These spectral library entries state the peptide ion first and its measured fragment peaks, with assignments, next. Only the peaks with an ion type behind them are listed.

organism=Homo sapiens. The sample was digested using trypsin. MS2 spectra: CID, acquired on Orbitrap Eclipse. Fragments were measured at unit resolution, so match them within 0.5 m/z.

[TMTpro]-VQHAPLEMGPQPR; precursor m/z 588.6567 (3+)
272.20; 3 (y2)
335.22; 73 (b3(2+))
370.85; 91 (b4(2+))
404.28; 6 (b1)
419.34; 4 (b5(2+))
475.74; 10 (b6(2+))
497.29; 11 (y4)
498.27; 2 (y4 13C)
512.87; 88 (y9(2+))
532.31; 56 (b2)
533.34; 10 (b2 13C)
540.48; 28 (b7(2+))
548.42; 27 (y10(2+))
554.26; 18 (y5)
555.28; 5 (y5 13C)
605.92; 9 (b8(2+))
616.99; 3 (y11(2+))
634.47; 17 (b9(2+))
669.35; 20 (b3)
670.38; 4 (b3 13C)
685.30; 19 (y6)
686.32; 5 (y6 13C)
712.36; 3 (a4)
740.41; 53 (b4)
741.39; 13 (b4 13C)
747.00; 8 (b11(2+))
814.32; 18 (y7)
815.30; 7 (y7 13C)
927.42; 5 (y8)
1024.48; 100 (y9)
1025.44; 40 (y9 13C)
1095.46; 5 (y10)
1096.51; 2 (y10 13C)
Conf.: 99%